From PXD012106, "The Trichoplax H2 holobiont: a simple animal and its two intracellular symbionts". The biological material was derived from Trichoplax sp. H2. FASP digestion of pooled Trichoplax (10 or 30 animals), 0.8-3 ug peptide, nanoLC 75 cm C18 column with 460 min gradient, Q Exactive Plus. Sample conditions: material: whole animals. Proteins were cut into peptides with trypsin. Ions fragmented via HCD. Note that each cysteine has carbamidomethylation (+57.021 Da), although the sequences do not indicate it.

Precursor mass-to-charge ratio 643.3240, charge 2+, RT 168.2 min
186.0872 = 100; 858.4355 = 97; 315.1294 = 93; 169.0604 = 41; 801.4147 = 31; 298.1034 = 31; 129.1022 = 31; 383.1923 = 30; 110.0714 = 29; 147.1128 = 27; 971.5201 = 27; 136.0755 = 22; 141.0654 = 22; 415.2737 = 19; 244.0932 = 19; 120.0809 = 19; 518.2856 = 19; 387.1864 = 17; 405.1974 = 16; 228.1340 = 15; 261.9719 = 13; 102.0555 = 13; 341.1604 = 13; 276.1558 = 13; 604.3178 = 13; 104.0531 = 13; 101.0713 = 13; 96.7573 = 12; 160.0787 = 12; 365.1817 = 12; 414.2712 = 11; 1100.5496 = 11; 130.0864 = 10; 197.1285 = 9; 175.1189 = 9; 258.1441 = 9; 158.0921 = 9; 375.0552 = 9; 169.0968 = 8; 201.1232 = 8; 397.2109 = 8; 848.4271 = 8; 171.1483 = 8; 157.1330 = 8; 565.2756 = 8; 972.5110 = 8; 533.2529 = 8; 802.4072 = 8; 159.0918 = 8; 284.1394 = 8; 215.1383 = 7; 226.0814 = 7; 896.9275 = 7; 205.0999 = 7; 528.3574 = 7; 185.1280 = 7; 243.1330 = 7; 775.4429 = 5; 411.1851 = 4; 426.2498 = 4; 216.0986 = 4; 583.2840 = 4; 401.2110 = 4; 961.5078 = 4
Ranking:
#1 ANEIGPWIEEK, probability 99%
PTMs: none; Chemical formula: C58H88N14O19; Mass error: -1.2 ppm; Protein: Alpha-actinin (TRIADDRAFT_37811, B3S0V2)
Peak identities: 186.0872 -> b2; 858.4355 -> y7; 315.1294 -> b3; 169.0604 -> b2-NH3; 801.4147 -> y6; 298.1034 -> b3-NH3; 129.1022 -> y1-H2O; 147.1128 -> y1; 971.5201 -> y8; 244.0932 -> NE internal; 518.2856 -> y4; 387.1864 -> y3-H2O; 405.1974 -> y3; 102.0555 -> immonium E; 341.1604 -> GPW internal; 276.1558 -> y2; 130.0864 -> y1-NH3; 258.1441 -> y2-H2O; 158.0921 -> a2; 397.2109 -> EIGP internal; 159.0918 -> immonium W; 284.1394 -> PW internal; 215.1383 -> EI-CO internal; 226.0814 -> NE-H2O internal; 243.1330 -> EI internal; 411.1851 -> b4-NH3; 216.0986 -> NE-CO internal; 401.2110 -> y6++